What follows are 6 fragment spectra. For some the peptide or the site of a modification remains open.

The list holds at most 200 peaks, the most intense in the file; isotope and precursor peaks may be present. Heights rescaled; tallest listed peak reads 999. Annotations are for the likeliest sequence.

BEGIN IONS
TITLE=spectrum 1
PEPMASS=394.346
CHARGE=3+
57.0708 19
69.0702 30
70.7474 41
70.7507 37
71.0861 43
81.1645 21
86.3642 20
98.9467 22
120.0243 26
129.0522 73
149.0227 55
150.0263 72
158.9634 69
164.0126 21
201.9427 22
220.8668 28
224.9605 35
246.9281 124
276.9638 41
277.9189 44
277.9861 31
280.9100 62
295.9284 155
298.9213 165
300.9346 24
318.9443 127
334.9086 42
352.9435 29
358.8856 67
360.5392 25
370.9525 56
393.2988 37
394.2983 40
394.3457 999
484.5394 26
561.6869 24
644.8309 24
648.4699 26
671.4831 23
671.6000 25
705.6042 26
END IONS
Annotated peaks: no assignments
Candidate: none found

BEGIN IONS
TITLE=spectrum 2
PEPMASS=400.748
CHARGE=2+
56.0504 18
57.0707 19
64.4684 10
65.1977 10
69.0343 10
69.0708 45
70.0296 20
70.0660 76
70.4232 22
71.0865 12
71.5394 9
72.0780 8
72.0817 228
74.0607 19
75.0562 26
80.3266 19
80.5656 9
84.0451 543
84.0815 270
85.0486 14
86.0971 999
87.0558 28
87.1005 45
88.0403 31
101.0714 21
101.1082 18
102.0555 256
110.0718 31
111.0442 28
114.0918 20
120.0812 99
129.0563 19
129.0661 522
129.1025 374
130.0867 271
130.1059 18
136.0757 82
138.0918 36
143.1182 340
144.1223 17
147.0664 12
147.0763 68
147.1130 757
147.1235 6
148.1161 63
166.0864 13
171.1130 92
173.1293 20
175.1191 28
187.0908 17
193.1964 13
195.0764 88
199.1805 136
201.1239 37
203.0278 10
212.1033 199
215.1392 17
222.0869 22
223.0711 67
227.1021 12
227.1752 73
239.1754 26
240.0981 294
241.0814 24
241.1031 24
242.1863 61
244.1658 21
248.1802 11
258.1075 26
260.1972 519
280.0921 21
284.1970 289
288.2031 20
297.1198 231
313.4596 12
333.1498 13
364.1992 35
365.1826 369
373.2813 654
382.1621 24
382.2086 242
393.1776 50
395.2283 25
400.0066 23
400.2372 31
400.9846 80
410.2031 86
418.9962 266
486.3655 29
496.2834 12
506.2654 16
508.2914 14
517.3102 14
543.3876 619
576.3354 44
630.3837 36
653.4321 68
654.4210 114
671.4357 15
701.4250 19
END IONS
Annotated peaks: 147.1130 -> y1, 260.1972 -> y2, 373.2813 -> y3, 486.3655 -> y4, 543.3876 -> y5, 258.1075 -> b2, 129.1025 -> y1-H2O, 130.0867 -> y1-NH3, 242.1863 -> y2-H2O, 654.4210 -> y6-NH3, 240.0981 -> b2-H2O, 241.0814 -> b2-NH3, 297.1198 -> b3-H2O, 410.2031 -> b4-H2O, 102.0555 -> a1, 143.1182 -> internal GI-CO, 171.1130 -> internal GI, 199.1805 -> internal IL-CO, 227.1752 -> internal IL, 284.1970 -> internal GIL, 84.0451 -> E-H2O immonium, 84.0815 -> K-NH3 immonium, 86.0971 -> L/I immonium, 101.0714 -> Q immonium, 101.1082 -> K immonium, 85.0486 -> E-H2O immonium isotope, 87.1005 -> L/I immonium isotope, 130.1059 -> y1-H2O isotope, 144.1223 -> internal GI-CO isotope, 148.1161 -> y1 isotope, 241.1031 -> b2-H2O isotope
Candidate: EQGILLK
Confidence: strong, 95%
Elemental formula: C36H65N9O11
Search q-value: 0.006

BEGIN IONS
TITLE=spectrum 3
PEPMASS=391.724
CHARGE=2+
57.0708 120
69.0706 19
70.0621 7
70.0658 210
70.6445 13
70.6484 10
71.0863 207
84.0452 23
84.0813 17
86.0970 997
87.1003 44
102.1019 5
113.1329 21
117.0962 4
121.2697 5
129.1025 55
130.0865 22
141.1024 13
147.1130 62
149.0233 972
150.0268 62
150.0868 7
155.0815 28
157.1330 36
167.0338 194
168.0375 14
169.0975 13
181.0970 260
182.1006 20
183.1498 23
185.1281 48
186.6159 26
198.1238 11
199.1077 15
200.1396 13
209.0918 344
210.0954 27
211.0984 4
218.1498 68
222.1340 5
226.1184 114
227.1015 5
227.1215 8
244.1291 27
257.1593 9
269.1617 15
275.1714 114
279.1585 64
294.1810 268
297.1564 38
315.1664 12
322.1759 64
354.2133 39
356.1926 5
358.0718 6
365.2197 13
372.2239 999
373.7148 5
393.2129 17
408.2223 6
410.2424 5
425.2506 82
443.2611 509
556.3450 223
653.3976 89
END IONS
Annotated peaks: 147.1130 -> y1, 218.1498 -> y2, 275.1714 -> y3, 372.2239 -> y4, 186.6159 -> y4^2+, 443.2611 -> y5, 222.1340 -> y5^2+, 556.3450 -> y6, 653.3976 -> y7, 227.1015 -> b2, 129.1025 -> y1-H2O, 130.0865 -> y1-NH3, 200.1396 -> y2-H2O, 257.1593 -> y3-H2O, 354.2133 -> y4-H2O, 209.0918 -> b2-H2O, 322.1759 -> b3-H2O, 199.1077 -> a2, 141.1024 -> internal AP-CO, 155.0815 -> internal PG, 157.1330 -> internal IA-CO, 169.0975 -> internal AP, 185.1281 -> internal IA, 226.1184 -> internal APG, 297.1564 -> internal APGA, 70.0658 -> P immonium, 84.0452 -> E-H2O immonium, 84.0813 -> K-NH3 immonium, 86.0970 -> L/I immonium, 87.1003 -> L/I immonium isotope, 210.0954 -> b2-H2O isotope, 211.0984 -> b2-H2O 2nd isotope, 227.1215 -> internal APG isotope
Candidate: EPIAPGAK
Confidence: very strong, 99%
Elemental formula: C35H59N9O11
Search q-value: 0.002

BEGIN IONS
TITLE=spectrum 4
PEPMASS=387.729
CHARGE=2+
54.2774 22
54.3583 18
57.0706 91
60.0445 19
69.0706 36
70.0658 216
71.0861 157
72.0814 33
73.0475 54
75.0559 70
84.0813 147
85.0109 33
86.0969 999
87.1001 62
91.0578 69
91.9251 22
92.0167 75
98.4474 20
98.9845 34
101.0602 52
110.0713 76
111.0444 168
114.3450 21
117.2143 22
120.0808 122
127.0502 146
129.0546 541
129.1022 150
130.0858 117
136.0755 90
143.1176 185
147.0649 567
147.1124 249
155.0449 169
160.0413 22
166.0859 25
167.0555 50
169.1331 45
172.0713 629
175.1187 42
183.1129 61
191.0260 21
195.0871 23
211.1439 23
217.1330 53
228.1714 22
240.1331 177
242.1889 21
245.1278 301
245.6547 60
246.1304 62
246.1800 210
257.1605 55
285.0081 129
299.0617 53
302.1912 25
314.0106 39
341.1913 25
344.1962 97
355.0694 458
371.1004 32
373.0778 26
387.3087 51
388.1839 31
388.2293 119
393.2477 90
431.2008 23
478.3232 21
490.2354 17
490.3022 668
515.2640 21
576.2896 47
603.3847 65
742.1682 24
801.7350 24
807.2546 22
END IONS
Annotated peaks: 147.1124 -> y1, 246.1800 -> y2, 393.2477 -> y3, 490.3022 -> y4, 245.6547 -> y4^2+, 603.3847 -> y5, 302.1912 -> y5^2+, 172.0713 -> b2, 129.1022 -> y1-H2O, 130.0858 -> y1-NH3, 228.1714 -> y2-H2O, 155.0449 -> b2-NH3, 257.1605 -> a3, 211.1439 -> internal IP, 217.1330 -> internal PF-CO, 245.1278 -> internal PF, 344.1962 -> internal PFV, 70.0658 -> P immonium, 72.0814 -> V immonium, 84.0813 -> K-NH3 immonium, 86.0969 -> L/I immonium, 120.0808 -> F immonium, 87.1001 -> L/I immonium isotope, 246.1304 -> internal PF isotope
Candidate: GNIPFVK
Confidence: moderate, 75%

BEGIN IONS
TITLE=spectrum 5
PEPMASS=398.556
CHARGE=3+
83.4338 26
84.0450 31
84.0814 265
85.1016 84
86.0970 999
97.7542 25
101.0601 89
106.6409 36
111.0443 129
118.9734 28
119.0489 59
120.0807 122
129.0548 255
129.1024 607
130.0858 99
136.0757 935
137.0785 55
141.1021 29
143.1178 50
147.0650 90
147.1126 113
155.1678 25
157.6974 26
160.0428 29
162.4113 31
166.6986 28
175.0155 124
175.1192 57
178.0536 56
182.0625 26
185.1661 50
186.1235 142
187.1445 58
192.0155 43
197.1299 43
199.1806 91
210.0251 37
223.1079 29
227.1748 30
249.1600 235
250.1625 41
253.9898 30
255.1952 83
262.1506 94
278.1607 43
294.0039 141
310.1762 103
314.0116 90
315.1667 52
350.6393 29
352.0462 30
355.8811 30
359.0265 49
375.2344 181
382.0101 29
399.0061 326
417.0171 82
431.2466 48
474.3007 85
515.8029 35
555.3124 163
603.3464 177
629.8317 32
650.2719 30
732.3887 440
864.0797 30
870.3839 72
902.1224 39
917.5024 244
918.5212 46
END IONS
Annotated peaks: 175.1192 -> y1, 262.1506 -> y2, 375.2344 -> y3, 474.3007 -> y4, 603.3464 -> y5, 732.3887 -> y6, 917.5024 -> y8, 515.8029 -> y9^2+, 249.1600 -> a2, 186.1235 -> internal GK, 315.1667 -> internal GKE, 84.0450 -> E-H2O immonium, 84.0814 -> K-NH3 immonium, 86.0970 -> L/I immonium, 136.0757 -> Y immonium, 137.0785 -> Y immonium isotope, 250.1625 -> a2 isotope
Candidate: YIGKEEVISR
Confidence: very strong, 98%
Elemental formula: C53H88N14O17
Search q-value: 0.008
Species: Flavobacterium johnsoniae

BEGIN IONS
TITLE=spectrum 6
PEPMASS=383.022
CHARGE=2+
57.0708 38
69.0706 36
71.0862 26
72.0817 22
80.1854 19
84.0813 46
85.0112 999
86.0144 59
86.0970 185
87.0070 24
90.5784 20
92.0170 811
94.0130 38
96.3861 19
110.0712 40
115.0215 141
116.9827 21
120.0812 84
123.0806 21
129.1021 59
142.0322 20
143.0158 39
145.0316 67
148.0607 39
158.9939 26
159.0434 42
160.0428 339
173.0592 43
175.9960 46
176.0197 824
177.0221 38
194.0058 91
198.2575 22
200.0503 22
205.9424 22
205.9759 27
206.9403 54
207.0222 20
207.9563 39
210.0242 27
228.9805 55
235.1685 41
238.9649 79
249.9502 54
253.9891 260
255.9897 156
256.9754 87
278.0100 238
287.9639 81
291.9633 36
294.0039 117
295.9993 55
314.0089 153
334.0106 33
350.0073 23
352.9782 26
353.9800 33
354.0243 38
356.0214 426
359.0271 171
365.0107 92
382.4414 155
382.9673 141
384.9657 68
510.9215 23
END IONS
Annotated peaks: no assignments
Candidate: not identified

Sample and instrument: Species of origin: Flavobacterium johnsoniae. Cells cross-linked with DSSO, lysed in DDM, anti-GFP agarose pull-down, short SDS-PAGE stacking, in-gel trypsin digest; nanoLC C18 50 cm, Q Exactive Plus, data-dependent top-10 HCD, label-free quantification. Digestion enzyme: trypsin. The instrument in this experiment was Q Exactive Plus. Processing: isotope clusters collapsed and converted to charge 1; other peaks left as measured.